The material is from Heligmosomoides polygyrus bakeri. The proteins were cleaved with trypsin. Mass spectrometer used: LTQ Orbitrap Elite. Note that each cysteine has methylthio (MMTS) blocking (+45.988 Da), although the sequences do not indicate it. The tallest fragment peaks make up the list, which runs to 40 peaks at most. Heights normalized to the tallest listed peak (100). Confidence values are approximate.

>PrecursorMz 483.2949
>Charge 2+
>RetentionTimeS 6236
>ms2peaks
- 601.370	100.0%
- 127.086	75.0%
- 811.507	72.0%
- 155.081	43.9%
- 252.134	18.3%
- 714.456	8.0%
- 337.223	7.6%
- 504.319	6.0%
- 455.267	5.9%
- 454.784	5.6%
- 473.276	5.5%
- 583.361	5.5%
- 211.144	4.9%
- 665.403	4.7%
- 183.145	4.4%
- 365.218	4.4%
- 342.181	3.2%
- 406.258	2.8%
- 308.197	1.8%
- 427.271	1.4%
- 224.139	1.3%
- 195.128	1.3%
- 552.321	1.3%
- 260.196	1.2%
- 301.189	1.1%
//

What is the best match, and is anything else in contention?
GPPLPPFLK
Confidence in the match: near certain, 99%

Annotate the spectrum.
a2 127.086
b2 155.081
internal PL 211.144
a3 224.139
b3 252.134
y2 260.196
y5++ 301.189
internal PPL 308.197
a4 337.223
internal PPF 342.181
b4 365.218
y7++ 406.258
y8++ 454.784
internal LPPF 455.267
y4 504.319
internal PLPPF 552.321
y5 601.370
internal PLPPFL 665.403
y6 714.456
y7 811.507